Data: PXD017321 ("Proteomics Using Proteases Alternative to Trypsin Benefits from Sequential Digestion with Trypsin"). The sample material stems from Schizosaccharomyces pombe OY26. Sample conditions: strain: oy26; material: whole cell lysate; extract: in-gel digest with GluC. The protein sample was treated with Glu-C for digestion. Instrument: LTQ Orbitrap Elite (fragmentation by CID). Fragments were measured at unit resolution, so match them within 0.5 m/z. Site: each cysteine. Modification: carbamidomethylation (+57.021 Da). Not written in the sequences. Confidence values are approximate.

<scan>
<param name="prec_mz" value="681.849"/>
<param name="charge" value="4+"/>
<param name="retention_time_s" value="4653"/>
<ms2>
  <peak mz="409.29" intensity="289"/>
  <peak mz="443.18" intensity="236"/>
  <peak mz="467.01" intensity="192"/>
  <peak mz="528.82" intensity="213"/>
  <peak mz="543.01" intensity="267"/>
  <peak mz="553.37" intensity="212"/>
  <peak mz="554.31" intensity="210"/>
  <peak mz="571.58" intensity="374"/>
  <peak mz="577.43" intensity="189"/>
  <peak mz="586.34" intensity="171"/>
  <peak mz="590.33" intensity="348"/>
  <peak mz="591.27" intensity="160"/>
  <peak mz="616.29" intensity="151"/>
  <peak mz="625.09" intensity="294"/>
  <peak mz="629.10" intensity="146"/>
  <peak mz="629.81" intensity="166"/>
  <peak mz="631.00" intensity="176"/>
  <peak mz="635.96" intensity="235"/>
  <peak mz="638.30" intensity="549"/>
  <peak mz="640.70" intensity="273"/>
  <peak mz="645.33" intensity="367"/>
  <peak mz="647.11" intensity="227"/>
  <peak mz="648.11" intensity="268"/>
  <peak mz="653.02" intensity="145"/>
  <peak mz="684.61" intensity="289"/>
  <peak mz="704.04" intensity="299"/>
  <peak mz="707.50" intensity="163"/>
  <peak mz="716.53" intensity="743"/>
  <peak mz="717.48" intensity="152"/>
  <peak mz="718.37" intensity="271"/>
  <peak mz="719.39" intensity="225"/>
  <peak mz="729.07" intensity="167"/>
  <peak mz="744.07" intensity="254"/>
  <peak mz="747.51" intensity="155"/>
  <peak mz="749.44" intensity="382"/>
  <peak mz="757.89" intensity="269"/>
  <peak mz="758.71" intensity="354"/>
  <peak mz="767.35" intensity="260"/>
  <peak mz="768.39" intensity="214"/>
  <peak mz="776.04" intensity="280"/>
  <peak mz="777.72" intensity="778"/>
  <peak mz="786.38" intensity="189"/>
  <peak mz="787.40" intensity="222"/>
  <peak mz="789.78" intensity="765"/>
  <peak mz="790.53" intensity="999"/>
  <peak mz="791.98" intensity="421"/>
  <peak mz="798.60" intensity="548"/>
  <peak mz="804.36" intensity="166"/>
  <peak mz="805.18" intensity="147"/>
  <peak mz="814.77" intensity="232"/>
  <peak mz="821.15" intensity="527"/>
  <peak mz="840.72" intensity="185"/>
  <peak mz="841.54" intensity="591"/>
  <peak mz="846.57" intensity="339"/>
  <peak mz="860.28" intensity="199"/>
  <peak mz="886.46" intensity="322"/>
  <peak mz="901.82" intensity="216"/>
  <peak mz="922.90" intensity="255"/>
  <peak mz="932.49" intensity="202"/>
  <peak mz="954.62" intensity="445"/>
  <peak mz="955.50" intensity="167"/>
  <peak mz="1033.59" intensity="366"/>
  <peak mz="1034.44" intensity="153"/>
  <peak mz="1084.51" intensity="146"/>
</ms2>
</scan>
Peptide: GM[Oxidation]KFDRGYISPYFITDVKSQKVE
Confidence: 0.99
Elemental formula: C124H190N30O37S; Theoretical neutral mass: 2723.3629 Da; Bond coverage: 11 of 22; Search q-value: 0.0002; From protein: Heat shock protein 60, mitochondrial (hsp60, Q09864); Order not fixed by the main ion series: G1-F4, D5-I9, S19-E23
Fragment annotation:
590.33,y_5
718.37,y_6
932.49,y_8
467.01,y_8++
1033.59,y_9
729.07,y_12++
777.72,y_13++
821.15,y_14++
749.44,y_19+++
1084.51,b_9
543.01,b_9++
586.34,b_10++
716.53,b_12++
789.78,b_13++
846.57,b_14++
954.62,b_16++
591.27,y_5 M+1
1034.44,y_9 M+1